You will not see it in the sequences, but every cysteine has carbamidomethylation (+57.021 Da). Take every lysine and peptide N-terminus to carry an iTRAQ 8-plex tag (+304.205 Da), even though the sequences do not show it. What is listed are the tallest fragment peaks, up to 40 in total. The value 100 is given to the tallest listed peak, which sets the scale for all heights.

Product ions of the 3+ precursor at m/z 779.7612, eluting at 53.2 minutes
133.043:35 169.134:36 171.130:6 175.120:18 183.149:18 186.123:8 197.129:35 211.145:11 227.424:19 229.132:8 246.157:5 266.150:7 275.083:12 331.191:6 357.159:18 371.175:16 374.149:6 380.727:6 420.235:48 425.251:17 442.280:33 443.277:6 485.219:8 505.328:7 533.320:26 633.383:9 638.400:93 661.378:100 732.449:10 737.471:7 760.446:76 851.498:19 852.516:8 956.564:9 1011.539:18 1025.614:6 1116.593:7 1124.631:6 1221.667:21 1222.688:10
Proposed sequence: DIQVPVCPLCNVPVPVAR, very strong, 99%
Modified residues: only the fixed ones
Explained intensity: 88%
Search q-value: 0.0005
Neutral mass: 2336.262 Da
Residues the ladder does not order: P5-V6, P13-V14, P15-V16
Explained peaks: 133.043 is immonium C(cam), 169.134 is int VP-CO, 175.120 is y1, 183.149 is int PL-CO, 197.129 is int VP, 211.145 is int PL, 229.132 is y2-NH3, 246.157 is y2, 357.159 is int PVC, 371.175 is int CPL, 374.149 is int CNV, 420.235 is b1, 425.251 is y4-NH3, 442.280 is y4, 485.219 is int PLCN, 505.328 is a2, 533.320 is b2, 633.383 is a3, 638.400 is y6, 661.378 is b3, 732.449 is a4, 737.471 is y7, 760.446 is b4, 851.498 is y8, 956.564 is b6, 1011.539 is y9, 1116.593 is b7, 1124.631 is y10, 1221.667 is y11

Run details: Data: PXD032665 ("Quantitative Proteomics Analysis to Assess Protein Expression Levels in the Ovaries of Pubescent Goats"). Sample from Capra hircus. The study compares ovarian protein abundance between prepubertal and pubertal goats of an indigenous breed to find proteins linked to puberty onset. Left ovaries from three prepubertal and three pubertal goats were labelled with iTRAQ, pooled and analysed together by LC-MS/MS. Conditions of this sample: strain: Anhui white goat; material: ovary; itraq mix: prepubertal and pubertal ovaries. Peptides were produced with trypsin as the protease. Data acquired on Q Exactive HF.